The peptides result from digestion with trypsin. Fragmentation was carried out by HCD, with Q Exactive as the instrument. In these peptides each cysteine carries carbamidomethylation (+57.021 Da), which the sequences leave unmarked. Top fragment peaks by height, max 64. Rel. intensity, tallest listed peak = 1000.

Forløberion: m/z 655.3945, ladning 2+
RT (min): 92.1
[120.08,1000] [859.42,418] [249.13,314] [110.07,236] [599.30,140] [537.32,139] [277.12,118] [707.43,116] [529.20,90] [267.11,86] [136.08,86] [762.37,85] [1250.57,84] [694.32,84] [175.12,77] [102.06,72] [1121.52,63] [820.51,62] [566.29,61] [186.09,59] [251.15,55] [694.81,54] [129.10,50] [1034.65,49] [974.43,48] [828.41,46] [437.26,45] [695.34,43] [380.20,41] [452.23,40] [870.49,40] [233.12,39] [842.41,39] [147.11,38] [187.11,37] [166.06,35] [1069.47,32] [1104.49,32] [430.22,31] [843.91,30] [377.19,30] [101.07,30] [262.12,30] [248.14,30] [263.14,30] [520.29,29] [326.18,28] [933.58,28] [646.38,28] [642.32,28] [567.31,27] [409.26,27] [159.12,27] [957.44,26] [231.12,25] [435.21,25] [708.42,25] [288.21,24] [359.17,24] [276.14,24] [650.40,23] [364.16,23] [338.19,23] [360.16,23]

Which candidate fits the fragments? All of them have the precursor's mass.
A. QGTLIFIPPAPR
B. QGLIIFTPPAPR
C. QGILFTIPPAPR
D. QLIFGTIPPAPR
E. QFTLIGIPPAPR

It is E, QFTLIGIPPAPR. b and y ions matched in the spectrum: 4 for A, 3 for B, 4 for C, 4 for D and 9 for E.

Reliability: near certain, 99%
Peak labels: a1+ at 101.07, immonium F at 120.08, y1+ at 175.12, a2+ at 248.14, b2+ at 276.14, y3-NH3+ at 326.18, b3-H2O+ at 359.17, b3-NH3+ at 360.16, b3+ at 377.19, y5-NH3+ at 520.29, y5+ at 537.32, precursor-H2O++ at 646.38, y6+ at 650.40, y7+ at 707.43, y8+ at 820.51, b8+ at 870.49, y9+ at 933.58, y10+ at 1034.65